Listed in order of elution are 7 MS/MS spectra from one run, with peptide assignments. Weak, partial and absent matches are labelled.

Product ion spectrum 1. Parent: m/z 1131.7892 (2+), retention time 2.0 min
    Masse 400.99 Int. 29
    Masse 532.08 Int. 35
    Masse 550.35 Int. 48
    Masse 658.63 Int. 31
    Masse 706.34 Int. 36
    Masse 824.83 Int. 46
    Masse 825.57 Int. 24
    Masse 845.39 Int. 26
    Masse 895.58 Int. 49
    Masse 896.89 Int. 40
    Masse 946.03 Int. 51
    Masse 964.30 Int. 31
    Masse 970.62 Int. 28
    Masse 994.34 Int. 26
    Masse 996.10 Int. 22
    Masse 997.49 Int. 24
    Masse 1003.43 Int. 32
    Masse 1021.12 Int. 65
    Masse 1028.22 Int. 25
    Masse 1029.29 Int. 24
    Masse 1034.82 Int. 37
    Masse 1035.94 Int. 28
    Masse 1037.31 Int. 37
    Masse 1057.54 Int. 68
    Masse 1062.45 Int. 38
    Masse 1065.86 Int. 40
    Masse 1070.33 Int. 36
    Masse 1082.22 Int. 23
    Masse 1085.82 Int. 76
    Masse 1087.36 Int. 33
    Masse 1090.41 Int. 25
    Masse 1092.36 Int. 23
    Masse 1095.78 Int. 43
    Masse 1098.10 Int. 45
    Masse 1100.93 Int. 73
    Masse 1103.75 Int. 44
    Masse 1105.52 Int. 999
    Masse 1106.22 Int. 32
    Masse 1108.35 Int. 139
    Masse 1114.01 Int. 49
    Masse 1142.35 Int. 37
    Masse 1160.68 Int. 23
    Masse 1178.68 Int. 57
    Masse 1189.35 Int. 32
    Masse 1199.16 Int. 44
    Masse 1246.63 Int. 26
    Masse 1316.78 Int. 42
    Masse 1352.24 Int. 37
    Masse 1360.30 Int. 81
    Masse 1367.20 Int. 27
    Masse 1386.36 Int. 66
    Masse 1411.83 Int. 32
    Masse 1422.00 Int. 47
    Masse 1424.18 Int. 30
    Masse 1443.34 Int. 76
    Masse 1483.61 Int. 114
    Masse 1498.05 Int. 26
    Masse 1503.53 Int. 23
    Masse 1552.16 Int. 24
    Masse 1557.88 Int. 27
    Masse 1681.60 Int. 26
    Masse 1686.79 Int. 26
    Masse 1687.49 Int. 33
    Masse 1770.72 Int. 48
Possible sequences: unassigned

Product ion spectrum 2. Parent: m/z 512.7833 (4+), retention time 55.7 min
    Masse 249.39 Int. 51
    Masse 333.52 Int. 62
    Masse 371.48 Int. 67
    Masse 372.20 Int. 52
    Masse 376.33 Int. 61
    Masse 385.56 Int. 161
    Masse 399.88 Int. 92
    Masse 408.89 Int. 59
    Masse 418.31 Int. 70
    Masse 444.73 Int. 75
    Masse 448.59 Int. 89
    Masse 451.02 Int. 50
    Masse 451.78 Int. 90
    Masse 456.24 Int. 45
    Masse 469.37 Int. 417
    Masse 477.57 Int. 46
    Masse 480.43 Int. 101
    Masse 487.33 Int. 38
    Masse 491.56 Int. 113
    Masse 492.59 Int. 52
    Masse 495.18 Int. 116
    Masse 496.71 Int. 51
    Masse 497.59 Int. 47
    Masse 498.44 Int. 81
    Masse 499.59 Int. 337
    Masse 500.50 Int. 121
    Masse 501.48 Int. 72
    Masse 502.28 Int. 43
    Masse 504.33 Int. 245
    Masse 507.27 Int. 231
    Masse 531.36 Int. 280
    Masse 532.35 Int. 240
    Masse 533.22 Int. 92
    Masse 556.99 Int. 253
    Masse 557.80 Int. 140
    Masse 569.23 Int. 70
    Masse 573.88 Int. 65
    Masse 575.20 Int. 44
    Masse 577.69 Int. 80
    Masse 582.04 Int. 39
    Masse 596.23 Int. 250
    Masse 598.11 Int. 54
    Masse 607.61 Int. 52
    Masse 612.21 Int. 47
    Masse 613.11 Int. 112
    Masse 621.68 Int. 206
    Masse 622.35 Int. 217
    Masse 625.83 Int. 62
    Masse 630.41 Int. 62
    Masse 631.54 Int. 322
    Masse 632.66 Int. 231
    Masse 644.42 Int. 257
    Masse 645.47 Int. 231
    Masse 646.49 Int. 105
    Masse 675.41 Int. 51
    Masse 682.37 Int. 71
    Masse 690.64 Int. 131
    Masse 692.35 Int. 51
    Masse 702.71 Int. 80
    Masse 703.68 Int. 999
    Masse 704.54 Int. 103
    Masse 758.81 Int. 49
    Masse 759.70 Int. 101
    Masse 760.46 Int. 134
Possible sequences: unknown

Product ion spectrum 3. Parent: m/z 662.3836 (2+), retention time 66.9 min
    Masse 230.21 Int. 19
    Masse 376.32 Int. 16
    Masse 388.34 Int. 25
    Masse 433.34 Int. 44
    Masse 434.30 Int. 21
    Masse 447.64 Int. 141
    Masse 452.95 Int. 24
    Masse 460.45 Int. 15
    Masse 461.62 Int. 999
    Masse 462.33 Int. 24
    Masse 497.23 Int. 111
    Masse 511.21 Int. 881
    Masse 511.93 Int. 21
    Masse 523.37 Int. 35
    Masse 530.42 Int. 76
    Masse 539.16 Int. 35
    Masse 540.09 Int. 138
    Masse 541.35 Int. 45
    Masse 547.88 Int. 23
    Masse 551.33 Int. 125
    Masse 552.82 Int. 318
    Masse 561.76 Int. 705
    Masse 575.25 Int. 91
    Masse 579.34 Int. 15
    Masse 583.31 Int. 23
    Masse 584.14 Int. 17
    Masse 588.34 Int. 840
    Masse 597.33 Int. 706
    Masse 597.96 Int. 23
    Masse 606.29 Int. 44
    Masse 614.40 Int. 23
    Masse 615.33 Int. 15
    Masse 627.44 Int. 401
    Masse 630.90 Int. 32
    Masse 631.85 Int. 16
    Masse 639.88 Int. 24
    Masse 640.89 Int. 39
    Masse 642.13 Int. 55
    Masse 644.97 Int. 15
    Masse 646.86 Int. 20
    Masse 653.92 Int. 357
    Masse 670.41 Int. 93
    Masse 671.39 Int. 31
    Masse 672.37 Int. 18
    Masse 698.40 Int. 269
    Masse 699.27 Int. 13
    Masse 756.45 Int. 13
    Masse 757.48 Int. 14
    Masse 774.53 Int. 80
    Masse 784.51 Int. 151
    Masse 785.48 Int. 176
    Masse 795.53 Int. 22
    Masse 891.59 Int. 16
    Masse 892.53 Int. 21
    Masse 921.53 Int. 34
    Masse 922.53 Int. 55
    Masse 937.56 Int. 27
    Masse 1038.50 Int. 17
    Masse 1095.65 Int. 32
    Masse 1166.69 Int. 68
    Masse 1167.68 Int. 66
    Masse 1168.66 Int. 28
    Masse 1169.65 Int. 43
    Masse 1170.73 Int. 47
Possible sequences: no reliable match

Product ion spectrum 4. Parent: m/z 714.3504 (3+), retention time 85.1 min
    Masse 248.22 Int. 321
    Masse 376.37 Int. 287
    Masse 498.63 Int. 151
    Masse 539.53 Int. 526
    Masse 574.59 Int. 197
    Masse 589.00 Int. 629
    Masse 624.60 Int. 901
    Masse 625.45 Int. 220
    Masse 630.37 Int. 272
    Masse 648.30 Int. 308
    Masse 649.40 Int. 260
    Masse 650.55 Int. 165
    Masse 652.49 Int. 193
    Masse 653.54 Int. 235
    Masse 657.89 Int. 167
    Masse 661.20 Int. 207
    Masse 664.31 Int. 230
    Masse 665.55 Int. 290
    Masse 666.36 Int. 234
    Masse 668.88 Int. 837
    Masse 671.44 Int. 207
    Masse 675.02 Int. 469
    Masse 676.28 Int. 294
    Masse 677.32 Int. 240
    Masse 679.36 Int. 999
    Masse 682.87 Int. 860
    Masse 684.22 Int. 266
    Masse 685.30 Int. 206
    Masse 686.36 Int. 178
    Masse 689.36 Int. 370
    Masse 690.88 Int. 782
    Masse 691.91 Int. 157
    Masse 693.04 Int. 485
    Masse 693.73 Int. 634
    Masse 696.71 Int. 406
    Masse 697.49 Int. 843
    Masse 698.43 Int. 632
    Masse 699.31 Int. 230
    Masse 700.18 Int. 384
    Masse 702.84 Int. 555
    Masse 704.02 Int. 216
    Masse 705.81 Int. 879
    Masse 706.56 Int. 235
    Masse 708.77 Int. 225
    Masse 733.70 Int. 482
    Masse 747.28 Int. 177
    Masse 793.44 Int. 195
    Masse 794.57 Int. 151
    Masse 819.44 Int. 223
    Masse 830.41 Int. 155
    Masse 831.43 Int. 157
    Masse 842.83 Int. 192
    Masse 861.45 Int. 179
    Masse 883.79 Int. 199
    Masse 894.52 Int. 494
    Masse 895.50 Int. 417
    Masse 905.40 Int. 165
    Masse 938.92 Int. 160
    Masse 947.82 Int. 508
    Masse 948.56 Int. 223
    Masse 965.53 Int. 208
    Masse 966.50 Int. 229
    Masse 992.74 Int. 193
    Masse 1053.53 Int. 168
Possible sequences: none found

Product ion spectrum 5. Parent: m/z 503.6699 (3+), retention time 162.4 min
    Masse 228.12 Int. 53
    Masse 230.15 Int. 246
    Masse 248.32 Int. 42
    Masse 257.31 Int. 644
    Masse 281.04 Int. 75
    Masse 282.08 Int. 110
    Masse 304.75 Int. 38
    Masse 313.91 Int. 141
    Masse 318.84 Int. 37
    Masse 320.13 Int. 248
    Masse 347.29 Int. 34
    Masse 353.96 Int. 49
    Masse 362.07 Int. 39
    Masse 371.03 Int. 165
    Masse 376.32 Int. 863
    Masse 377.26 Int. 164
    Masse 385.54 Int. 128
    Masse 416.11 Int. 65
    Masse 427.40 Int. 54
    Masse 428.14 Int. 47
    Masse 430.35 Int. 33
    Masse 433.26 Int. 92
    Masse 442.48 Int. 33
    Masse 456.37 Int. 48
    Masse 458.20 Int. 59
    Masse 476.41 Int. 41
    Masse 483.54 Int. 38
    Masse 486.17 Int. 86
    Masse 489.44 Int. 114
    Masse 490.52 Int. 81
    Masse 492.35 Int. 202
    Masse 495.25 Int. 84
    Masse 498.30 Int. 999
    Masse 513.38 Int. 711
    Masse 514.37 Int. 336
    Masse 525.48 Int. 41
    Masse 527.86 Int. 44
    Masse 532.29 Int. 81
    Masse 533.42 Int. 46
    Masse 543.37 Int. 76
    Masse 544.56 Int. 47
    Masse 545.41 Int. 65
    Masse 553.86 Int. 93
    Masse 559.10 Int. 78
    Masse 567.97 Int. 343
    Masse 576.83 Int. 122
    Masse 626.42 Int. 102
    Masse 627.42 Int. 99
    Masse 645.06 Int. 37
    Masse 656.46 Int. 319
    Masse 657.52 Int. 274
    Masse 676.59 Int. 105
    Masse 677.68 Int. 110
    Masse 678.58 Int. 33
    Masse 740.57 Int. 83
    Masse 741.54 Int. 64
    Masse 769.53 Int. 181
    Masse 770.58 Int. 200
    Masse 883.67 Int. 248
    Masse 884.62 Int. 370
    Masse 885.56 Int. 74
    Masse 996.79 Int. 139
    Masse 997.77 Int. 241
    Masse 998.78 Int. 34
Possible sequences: {"[TMT6plex]-LISLLNLHK[TMT6plex]": "95%"}
Monoisotopic mass: 1507.9856 Da
Backbone bonds with an ion: 7 of 8
From protein: Zinc finger and BTB domain-containing protein 17 (ZBTB17, Q13105)
Position in protein: 373-381
Fragment annotation:
* 376.32 = y1+
* 513.38 = y2+
* 257.31 = y2++
* 626.42 = y3+
* 313.91 = y3++
* 740.57 = y4+
* 371.03 = y4++
* 427.40 = y5++
* 456.37 = b2+
* 543.37 = b3+
* 656.46 = b4+
* 769.53 = b5+
* 385.54 = b5++
* 883.67 = b6+
* 442.48 = b6++
* 996.79 = b7+
* 525.48 = b3-H2O+
* 377.26 = y1+ M+1

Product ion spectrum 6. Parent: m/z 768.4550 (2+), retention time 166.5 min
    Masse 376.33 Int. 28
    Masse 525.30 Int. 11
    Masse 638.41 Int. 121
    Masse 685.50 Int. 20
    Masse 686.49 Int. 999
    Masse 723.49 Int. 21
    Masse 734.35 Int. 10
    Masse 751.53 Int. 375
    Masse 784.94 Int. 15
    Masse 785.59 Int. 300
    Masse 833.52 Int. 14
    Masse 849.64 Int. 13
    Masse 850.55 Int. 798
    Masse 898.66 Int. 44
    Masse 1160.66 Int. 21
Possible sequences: unknown

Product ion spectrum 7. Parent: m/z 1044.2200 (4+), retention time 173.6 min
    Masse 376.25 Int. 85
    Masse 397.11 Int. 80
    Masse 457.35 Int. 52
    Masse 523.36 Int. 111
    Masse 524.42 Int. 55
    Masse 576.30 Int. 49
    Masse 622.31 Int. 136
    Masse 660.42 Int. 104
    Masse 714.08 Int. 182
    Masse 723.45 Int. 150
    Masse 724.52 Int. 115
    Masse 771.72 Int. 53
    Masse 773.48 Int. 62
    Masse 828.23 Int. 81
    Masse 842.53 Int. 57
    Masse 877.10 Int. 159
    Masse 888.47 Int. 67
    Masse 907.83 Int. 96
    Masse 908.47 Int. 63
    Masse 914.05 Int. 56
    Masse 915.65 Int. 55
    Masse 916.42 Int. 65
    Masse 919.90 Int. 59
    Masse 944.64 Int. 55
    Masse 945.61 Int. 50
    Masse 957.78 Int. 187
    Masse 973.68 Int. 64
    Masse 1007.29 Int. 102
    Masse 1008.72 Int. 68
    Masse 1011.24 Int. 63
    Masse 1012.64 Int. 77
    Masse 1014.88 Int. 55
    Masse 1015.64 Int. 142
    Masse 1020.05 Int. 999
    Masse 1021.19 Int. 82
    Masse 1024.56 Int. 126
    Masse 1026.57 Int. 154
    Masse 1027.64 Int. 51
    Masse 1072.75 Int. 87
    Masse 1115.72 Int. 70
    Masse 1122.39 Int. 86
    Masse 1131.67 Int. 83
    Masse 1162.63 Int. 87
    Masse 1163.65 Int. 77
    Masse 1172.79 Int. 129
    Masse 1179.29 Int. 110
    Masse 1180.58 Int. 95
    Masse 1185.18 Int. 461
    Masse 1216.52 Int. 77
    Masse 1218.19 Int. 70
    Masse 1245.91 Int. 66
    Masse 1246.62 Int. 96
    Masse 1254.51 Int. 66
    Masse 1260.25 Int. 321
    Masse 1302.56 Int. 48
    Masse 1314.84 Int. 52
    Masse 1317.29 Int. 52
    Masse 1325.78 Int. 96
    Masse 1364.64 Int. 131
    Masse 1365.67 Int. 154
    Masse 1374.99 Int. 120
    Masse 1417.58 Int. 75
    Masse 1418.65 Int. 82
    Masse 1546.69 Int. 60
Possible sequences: unidentified

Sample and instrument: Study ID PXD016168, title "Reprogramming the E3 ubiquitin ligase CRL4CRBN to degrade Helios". The material is from Homo sapiens. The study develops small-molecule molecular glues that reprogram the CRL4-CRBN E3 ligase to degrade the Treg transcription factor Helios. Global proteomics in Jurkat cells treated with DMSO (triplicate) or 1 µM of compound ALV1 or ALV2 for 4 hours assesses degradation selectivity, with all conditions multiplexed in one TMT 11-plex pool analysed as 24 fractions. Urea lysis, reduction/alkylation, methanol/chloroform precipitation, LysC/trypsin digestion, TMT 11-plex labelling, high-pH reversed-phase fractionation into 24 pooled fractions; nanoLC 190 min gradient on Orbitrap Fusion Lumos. Experimental condition: run type: fraction series; strain: Jurkat; material: cells; health: T-cell acute lymphoblastic leukemia cell line; time: 4 hours; tmt channels: vehicle (DMSO) x3, ALV1 1 µM, ALV2 1 µM; fraction: 10. The peptides result from digestion with trypsin. Spectra were recorded on Orbitrap Fusion Lumos using CID fragmentation. Expect fragment mass errors of up to 0.5 m/z.